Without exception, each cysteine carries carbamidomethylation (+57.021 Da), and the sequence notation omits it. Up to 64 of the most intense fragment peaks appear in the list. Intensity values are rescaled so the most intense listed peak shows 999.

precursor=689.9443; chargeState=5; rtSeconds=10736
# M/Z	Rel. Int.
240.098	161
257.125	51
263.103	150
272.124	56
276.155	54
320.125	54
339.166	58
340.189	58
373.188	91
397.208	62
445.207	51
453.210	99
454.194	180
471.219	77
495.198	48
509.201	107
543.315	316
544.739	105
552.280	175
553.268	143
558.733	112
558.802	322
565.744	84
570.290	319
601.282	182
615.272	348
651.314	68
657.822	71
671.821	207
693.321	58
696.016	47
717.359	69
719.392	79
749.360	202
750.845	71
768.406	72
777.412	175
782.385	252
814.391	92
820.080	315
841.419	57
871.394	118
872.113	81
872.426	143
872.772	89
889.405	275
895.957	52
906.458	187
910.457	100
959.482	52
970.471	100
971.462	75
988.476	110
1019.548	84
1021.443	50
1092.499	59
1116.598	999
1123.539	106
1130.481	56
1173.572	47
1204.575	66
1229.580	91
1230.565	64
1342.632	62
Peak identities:
* 276.155 = y2 +EK
* 543.315 = y5 +PGI
* 777.412 = y7 +SF
* 906.458 = y8 +E
* 1019.548 = y9 +L
* 1116.598 = y10 +P
* 558.802 = y10(2+)
* 719.392 = y13(2+) +AHL
* 895.957 = y16(2+) +HTD
* 696.016 = y19(3+) +TGH
* 1123.539 = y20(2+) +C
* 749.360 = y20(3+)
* 782.385 = y21(3+) +V
* 820.080 = y22(3+) +L
* 872.113 = y24(3+) +GV
* 910.457 = y25(3+) +D
* 959.482 = y26(3+) +F
* 257.125 = b2 +QQ
* 471.219 = b4 +VD
* 570.290 = b5 +V
* 717.359 = b6 +F
* 889.405 = b8 +DG
* 988.476 = b9 +V
* 240.098 = b2-NH3
* 339.166 = b3-NH3
* 453.210 = b4-H2O
* 454.194 = b4-NH3
* 552.280 = b5-H2O
* 553.268 = b5-NH3
* 871.394 = b8-H2O
* 970.471 = b9-H2O
* 263.103 = int(FD)
* 272.124 = int(DGV)
* 320.125 = int(FDG)
* 340.189 = int(PLE)
* 373.188 = int(LVC)
* 397.208 = int(PGIE)
Hits:
- QQVDVFDGVLVCTGHHTDAHLPLESFPGIEK | 0.99
Mass error: +2.3 ppm
Protein: Flavin-containing monooxygenase 5 (Fmo5, P97872)
Organism: Mus musculus
Order not shown by the fragments: V3-D4, T13-H15, H16-D18, A19-L21, S25-F26, P27-I29, E30-K31

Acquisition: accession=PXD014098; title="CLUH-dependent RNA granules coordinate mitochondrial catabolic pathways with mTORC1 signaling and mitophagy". The sample under study is from Mus musculus. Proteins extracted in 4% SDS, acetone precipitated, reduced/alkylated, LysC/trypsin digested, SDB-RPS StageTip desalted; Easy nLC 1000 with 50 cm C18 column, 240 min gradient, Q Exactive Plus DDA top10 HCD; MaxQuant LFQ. Protease for the digest: trypsin. Fragmentation mode: HCD.